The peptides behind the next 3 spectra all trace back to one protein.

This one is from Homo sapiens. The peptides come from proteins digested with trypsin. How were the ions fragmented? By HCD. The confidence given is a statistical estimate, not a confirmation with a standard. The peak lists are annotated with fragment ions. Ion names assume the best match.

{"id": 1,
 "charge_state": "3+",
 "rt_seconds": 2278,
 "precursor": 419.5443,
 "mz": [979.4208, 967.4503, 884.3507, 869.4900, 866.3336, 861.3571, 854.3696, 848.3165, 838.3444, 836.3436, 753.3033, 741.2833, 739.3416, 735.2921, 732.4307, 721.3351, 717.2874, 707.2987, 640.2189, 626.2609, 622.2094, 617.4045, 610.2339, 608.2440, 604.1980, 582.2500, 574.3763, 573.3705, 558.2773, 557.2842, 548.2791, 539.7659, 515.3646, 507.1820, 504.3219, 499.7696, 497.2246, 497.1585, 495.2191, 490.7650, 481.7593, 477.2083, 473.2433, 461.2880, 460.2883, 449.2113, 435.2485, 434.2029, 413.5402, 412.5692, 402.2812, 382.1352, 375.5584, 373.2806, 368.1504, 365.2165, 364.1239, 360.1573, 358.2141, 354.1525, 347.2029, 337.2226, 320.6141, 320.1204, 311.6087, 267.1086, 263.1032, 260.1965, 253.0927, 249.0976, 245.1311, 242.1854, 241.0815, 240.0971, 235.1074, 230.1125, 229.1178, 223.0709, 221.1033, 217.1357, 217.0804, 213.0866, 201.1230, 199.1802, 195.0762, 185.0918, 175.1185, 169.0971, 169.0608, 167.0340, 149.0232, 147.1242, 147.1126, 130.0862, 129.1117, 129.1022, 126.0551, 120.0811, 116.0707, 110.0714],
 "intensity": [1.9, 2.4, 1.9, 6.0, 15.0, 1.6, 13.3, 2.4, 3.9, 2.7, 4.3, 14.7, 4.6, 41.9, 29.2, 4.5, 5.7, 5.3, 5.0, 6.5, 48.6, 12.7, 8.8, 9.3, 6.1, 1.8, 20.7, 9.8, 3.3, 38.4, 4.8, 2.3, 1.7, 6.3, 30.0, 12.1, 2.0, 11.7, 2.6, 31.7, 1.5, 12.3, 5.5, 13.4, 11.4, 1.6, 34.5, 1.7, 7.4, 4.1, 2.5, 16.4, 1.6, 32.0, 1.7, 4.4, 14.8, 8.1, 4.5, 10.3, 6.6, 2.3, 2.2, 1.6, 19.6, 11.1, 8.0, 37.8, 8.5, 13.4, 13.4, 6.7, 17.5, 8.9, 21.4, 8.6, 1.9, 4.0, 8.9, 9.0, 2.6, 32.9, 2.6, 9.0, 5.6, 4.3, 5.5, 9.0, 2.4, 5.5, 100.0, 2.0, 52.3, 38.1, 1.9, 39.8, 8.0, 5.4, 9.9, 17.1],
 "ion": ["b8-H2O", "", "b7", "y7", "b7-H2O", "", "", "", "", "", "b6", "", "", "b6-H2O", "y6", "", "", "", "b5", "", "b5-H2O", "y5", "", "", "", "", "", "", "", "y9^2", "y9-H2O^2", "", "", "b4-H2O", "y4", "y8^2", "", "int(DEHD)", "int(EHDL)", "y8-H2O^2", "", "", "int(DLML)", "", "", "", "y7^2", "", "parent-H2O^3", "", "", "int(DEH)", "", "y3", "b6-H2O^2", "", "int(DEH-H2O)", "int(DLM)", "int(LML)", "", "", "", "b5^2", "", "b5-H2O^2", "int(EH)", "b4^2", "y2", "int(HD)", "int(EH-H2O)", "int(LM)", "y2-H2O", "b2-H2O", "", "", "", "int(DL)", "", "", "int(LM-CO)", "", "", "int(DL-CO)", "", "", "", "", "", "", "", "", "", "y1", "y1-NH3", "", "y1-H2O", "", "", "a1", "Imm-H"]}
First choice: [Acetyl]-TDEHDLMLLK
Chance of being right: 99%

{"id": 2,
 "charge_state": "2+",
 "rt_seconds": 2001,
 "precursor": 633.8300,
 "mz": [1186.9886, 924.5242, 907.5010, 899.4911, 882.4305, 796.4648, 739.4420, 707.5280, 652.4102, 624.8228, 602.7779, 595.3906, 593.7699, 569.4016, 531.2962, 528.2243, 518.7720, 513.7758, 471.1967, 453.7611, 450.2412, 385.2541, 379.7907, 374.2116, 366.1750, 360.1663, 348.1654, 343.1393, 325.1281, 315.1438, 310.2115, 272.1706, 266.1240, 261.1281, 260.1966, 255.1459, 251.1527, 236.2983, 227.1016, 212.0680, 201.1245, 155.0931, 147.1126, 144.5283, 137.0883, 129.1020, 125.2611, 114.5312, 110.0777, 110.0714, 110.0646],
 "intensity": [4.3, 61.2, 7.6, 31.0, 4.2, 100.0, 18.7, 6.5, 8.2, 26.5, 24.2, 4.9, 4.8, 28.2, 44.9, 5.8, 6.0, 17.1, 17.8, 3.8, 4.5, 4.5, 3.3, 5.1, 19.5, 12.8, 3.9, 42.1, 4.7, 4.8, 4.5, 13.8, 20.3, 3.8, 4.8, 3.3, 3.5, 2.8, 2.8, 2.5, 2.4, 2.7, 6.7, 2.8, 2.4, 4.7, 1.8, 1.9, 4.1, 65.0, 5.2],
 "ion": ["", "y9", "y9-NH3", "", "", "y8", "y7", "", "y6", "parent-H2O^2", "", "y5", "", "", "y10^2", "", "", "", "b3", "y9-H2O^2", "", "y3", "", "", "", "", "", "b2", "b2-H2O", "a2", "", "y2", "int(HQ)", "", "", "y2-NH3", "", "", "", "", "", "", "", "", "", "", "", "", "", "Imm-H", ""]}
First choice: [Acetyl]-YHQGSGPILPR
Chance of being right: 99%

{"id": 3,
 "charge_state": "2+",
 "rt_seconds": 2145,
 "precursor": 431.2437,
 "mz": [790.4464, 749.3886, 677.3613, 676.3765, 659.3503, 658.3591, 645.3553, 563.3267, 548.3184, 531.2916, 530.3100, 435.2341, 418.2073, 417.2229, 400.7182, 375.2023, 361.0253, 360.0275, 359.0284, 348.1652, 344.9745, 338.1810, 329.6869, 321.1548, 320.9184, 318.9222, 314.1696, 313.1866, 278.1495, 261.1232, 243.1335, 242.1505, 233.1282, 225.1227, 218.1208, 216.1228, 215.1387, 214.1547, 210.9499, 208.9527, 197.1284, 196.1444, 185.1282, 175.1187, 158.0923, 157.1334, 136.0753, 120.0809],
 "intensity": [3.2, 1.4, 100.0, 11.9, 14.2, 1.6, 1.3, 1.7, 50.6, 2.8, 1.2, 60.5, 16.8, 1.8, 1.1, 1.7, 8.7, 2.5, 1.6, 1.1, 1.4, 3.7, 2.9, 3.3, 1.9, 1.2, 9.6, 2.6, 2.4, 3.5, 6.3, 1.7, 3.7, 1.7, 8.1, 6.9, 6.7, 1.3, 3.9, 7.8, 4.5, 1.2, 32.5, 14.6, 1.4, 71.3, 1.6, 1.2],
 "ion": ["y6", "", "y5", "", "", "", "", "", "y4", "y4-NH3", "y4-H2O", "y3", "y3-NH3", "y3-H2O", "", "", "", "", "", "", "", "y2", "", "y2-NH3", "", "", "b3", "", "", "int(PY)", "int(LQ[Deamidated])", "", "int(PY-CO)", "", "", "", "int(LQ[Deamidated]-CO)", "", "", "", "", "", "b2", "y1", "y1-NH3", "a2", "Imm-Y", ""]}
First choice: ALQ[Deamidated]LPYR
Chance of being right: 99%

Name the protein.
Kallikrein-10 (KLK10, O43240).

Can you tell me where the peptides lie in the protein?
YHQGSGPILPR (121-131), TDEHDLMLLK (133-142), ALQLPYR (155-161).

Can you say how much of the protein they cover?
Residue count: 28 covered of 276 total (10%).